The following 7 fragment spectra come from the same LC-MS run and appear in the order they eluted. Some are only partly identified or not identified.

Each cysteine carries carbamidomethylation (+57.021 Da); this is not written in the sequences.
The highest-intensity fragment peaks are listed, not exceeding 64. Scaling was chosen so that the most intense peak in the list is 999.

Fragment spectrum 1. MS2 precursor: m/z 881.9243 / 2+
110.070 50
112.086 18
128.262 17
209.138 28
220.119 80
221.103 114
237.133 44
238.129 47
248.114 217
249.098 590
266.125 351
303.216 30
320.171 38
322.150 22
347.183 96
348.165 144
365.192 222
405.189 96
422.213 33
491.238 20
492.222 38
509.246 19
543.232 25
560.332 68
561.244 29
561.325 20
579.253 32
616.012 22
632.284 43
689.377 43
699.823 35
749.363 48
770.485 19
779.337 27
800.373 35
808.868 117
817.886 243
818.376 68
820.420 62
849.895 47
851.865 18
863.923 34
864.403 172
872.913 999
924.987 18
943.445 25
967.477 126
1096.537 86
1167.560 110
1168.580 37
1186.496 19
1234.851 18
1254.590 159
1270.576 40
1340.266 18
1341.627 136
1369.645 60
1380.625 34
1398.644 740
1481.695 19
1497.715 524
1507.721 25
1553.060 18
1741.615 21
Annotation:
ion	m/z
y2 +RK	303.216
y4 +AW	560.332
y5 +E	689.377
y6 +M	820.420
y7 +F	967.477
y8 +E	1096.537
y9 +A	1167.560
y10 +S	1254.590
y11 +S	1341.627
y12 +G	1398.644
y12++	699.823
y13 +V	1497.715
y13++	749.363
y14++ +H	817.886
b2 +QH	266.125
b3 +V	365.192
b4 +G	422.213
b5 +S	509.246
b14++	808.868
y12-H2O	1380.625
b2-H2O	248.114
b2-NH3	249.098
b3-H2O	347.183
b3-NH3	348.165
b4-NH3	405.189
b5-H2O	491.238
b5-NH3	492.222
b6-NH3	579.253
b8-NH3	779.337
b11-NH3	1186.496
a2	238.129
prec-H2O++	872.913
int HV-CO	209.138
int HV	237.133
Imm-H	110.070
Imm-R-NH3	112.086
Best hit: QHVGSSAEFMEAWRK (90%)

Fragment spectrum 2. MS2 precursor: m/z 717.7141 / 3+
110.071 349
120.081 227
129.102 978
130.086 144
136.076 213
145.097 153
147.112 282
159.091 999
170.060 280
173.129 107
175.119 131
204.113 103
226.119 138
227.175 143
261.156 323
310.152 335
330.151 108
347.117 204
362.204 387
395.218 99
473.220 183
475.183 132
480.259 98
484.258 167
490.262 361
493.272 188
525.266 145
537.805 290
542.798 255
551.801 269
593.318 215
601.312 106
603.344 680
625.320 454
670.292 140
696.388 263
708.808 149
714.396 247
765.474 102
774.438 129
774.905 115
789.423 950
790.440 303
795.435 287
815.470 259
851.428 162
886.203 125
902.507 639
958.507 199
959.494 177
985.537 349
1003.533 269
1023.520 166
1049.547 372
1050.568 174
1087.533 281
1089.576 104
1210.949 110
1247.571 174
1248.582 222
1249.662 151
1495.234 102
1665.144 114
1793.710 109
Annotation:
ion	m/z
y1 +K	147.112
y2 +N	261.156
y3 +T	362.204
y4 +Q	490.262
y5 +L	603.344
y6 +W	789.423
y6++	395.218
y7 +L	902.507
y8 +M[+15.9949]	1049.547
y10 +TV	1249.662
b3 +TAH	310.152
b4 +Y	473.220
b5 +K	601.312
b6 +L	714.396
b9 +TST	1003.533
b10++ +V	551.801
b11++ +M[+15.9949]	625.320
b13++ +LW	774.905
y1-H2O	129.102
y1-NH3	130.086
b6-H2O	696.388
b10-H2O++	542.798
a2	145.097
Imm-H	110.071
Imm-Y	136.076
Imm-W	159.091
Best hit: TAHYKLTSTVM[+15.9949]LWLQTNK (99%)

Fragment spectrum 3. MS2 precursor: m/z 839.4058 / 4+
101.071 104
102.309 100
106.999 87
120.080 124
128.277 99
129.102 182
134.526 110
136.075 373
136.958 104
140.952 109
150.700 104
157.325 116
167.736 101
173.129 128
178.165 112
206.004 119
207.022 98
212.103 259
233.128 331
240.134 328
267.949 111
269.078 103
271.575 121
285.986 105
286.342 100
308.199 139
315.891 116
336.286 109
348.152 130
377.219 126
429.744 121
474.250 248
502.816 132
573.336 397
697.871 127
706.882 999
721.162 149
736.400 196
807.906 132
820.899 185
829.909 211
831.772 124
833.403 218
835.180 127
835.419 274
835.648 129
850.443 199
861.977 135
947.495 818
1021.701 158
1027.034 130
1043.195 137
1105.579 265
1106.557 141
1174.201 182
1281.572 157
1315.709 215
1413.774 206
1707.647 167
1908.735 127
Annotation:
ion	m/z
y5	573.336
y6 +Y	736.400
y7 +N	850.443
y8 +P	947.495
y8++	474.250
y12	1315.709
y13++ +P	706.882
y13-H2O++	697.871
int PAA	240.134
int PPL	308.199
Imm-Y	136.075
Best hit: GPYSNPYSTPYSGPYPAAAPPLSAPNYPTISR via the M+1 peak (80%); GPYSN[+0.9840]PYSTPYSGPYPAAAPPLSAPNYPTISR (10%)
Either deamidation, or the instrument picked a heavier isotope.

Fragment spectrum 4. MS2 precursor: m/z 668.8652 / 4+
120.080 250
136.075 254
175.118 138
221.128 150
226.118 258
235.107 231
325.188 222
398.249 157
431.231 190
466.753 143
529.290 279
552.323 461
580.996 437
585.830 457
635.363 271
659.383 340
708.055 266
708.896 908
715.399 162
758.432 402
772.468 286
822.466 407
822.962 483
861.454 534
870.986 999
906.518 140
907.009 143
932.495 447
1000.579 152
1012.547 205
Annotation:
ion	m/z
y1 +R	175.118
y10++	529.290
y11++ +L	585.830
y12++ +V	635.363
y13++ +F	708.896
y14++ +V	758.432
y16++ +GA	822.466
y17++ +P	870.986
y17+++	580.996
y18++ +A	906.518
y20++ +PD	1012.547
b3 +QRL	398.249
b5 +PG	552.323
b6++ +P	325.188
b8 +PD	861.454
b8++	431.231
b9 +A	932.495
b9++	466.753
int APG	226.118
Imm-F	120.080
y16++ M+1	822.962
Best hit: QRLPGPPDAPGAVFVLGGEGLRAELR (90%)

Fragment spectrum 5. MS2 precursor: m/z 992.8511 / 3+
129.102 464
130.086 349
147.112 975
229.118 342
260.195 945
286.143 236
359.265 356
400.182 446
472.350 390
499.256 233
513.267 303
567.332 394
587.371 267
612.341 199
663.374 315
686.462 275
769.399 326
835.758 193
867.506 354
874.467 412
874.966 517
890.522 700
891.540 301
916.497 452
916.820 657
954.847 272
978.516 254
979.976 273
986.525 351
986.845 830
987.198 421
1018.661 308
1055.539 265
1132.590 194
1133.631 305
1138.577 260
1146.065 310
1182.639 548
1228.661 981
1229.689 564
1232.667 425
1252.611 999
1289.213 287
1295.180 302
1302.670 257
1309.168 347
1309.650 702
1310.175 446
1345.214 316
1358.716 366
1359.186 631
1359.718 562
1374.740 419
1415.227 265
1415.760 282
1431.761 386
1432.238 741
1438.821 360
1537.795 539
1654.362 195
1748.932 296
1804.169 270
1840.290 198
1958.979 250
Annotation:
ion	m/z
y1 +K	147.112
y2 +I	260.195
y3 +V	359.265
y4 +L	472.350
y5 +D	587.371
y8 +GFV	890.522
y10++ +DK	567.332
y14	1537.795
y14++	769.399
y16++ +PI	874.467
y21++	1182.639
y25+++	916.497
y26++ +D	1431.761
b2 +ID	229.118
b3 +G	286.143
b4 +N	400.182
b5 +L	513.267
b6 +V	612.341
b8 +VR	867.506
b11 +PYT	1228.661
b12++ +P	663.374
b13 +I	1438.821
b23++	1252.611
b24++ +L	1309.168
b25++ +V	1358.716
b26++ +I	1415.227
y1-H2O	129.102
y1-NH3	130.086
prec-H2O+++	986.525
prec-NH3+++	986.845
y16++ M+1	874.966
Best hit: IDGNLVVRPYTPISSDDDKGFVDLVIK via the M+1 peak (90%)

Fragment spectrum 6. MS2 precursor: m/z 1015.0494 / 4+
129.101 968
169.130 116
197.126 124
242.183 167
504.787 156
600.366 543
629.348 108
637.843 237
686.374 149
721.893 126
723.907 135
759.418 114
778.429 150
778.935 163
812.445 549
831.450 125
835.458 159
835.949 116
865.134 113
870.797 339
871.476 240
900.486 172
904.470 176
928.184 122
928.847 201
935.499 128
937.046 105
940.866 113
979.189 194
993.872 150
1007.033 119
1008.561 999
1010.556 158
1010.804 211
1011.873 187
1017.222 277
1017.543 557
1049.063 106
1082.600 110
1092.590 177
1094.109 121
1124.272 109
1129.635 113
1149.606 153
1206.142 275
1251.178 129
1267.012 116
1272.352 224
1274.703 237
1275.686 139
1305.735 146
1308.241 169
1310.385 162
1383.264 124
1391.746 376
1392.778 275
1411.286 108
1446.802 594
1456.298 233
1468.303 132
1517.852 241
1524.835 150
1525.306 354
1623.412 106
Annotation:
ion	m/z
y5	600.366
y7 +PD	812.445
y9 +PV	1008.561
y9++	504.787
y13	1446.802
y13++	723.907
y14 +A	1517.852
y14++	759.418
y17++ +NLK	937.046
y20++ +NLS	1094.109
y21++ +A	1129.635
y23++ +NE	1251.178
y26++ +PAL	1391.746
y26+++	928.184
y27++ +E	1456.298
y31+++	1124.272
y35+++	1272.352
b2 +KI	242.183
b6	686.374
b8 +AF	904.470
b9 +L	1017.543
b11 +KE	1274.703
b11++	637.843
b13++ +PA	721.893
b14++ +L	778.429
b15++ +N	835.458
b17++ +EA	935.499
b19++ +NL	1049.063
b20++ +S	1092.590
b21++ +N	1149.606
b22++ +L	1206.142
b24++ +KA	1305.735
b24+++	870.797
b26+++ +PL	940.866
b27++ +D	1468.303
b27+++	979.189
b28++ +I	1524.835
y1-H2O	129.101
y26-NH3++	1383.264
b11-NH3++	629.348
prec-NH3++++	1010.556
int PV	197.126
b14++ M+1	778.935
prec-NH3++++ M+1	1010.804
Best hit: KISELDAFLKEPALNEANLSNLKAPLDIPVPDPVKEK via the M+1 peak (90%)

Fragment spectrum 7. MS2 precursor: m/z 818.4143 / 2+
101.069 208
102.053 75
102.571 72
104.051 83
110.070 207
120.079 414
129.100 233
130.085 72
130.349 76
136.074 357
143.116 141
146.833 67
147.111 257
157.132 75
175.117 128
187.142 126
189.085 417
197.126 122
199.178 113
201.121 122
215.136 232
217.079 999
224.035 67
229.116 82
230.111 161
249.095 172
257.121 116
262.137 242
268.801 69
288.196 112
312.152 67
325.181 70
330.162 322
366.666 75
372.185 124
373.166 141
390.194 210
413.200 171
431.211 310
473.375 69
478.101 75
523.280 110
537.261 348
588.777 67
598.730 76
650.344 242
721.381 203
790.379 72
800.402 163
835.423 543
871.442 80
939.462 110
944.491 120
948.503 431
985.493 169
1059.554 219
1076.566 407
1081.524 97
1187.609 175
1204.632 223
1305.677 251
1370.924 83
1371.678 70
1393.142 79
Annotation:
ion	m/z
y1 +K	147.111
y2 +D	262.137
y3 +Q	390.194
y4 +F	537.261
y5 +L	650.344
y6 +A	721.381
y7 +N	835.423
y8 +L	948.503
y9 +Q	1076.566
y10 +Q	1204.632
y11 +T	1305.677
b2 +SE	217.079
b3 +L	330.162
b4 +T	431.211
b7 +QQL	800.402
b9 +NA	985.493
y1-H2O	129.100
y1-NH3	130.085
y3-H2O	372.185
y3-NH3	373.166
b3-H2O	312.152
b4-H2O	413.200
a2	189.085
int LT-CO	187.142
int LT-H2O	197.126
int LT	215.136
int TQ	230.111
int QQ	257.121
Imm-Q	101.069
Imm-E	102.053
Imm-F	120.079
Best hit: SELTQQLNALFQDK via the M+1 peak (90%)

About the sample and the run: Taxonomy: Homo sapiens. Proteins were proteolysed with trypsin. Fragmentation was carried out by HCD.